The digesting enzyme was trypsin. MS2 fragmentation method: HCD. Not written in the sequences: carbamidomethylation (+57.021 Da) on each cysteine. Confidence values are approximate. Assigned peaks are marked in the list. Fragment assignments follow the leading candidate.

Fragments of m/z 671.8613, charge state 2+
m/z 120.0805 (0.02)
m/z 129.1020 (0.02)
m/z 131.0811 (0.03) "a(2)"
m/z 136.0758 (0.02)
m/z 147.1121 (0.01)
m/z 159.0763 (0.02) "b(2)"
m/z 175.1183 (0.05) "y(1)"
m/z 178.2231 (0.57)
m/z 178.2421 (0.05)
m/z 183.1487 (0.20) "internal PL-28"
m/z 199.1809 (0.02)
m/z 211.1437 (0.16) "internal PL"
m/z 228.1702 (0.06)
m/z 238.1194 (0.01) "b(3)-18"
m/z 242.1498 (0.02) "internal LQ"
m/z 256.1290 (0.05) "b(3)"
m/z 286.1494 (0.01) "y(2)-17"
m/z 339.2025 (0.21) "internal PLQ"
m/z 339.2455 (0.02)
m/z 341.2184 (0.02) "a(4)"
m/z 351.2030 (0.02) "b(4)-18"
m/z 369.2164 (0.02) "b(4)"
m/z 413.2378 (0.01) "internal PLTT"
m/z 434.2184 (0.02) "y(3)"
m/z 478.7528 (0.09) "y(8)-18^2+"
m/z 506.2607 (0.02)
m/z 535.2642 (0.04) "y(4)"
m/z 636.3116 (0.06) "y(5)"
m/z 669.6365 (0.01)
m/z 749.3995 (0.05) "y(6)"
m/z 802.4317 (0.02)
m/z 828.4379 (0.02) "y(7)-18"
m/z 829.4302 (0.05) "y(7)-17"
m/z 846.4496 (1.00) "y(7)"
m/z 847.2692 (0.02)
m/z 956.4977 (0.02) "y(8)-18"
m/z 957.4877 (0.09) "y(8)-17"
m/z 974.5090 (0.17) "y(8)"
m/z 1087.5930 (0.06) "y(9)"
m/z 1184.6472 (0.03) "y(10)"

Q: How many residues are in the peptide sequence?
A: Number of residues: 12.

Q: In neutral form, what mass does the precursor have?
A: It is 1341.708 Da, since (m/z − 1.00728) × 2 gives that value.

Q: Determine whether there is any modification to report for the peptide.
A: No, none.

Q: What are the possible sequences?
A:
#1 SAPLQPLTTMQR, probability 0.99